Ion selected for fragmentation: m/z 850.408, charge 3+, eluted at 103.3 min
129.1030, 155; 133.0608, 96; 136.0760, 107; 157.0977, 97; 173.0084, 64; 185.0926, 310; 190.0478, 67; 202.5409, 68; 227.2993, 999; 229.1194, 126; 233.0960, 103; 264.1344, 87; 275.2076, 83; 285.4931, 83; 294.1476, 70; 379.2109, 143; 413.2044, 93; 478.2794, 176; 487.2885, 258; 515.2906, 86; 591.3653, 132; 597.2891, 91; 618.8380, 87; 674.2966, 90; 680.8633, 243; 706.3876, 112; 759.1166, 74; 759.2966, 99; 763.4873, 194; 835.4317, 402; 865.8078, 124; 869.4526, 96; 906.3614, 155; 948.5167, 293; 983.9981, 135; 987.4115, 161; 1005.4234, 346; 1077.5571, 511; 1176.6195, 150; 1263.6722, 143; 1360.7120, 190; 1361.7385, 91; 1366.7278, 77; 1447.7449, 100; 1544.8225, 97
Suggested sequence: EMASDKDEVPSPSVEIEDIVGFR (prob. 0.99)
Monoisotopic mass: 2548.2003 Da
Intensity explained: 59%
Precursor neutral mass: 2548.202 Da
Ions assigned:
* 129.1030 = VG-CO internal
* 157.0977 = VG internal
* 185.0926 = PS internal
* 229.1194 = EV internal
* 233.0960 = a2
* 379.2109 = y3
* 413.2044 = EVPS internal
* 478.2794 = y4
* 591.3653 = y5
* 597.2891 = PSPSVE internal
* 680.8633 = y12++
* 706.3876 = y6
* 759.2966 = b7-H2O
* 835.4317 = y7
* 906.3614 = b8
* 948.5167 = y8
* 987.4115 = b9-H2O
* 1005.4234 = b9
* 1077.5571 = y9
* 1176.6195 = y10
* 1263.6722 = y11
* 1360.7120 = y12
* 1447.7449 = y13
* 1544.8225 = y14

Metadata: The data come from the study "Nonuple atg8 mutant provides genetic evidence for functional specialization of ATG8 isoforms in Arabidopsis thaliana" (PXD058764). The sample analysed here came from Arabidopsis thaliana. The sample: strain: Col-0; material: seedlings, 7-day-old; extract: streptavidin pull-down of biotinylated proteins, on-bead trypsin digest. The digestion used trypsin. Mass spectrometer: Orbitrap Exploris 480. Fragmentation method: HCD.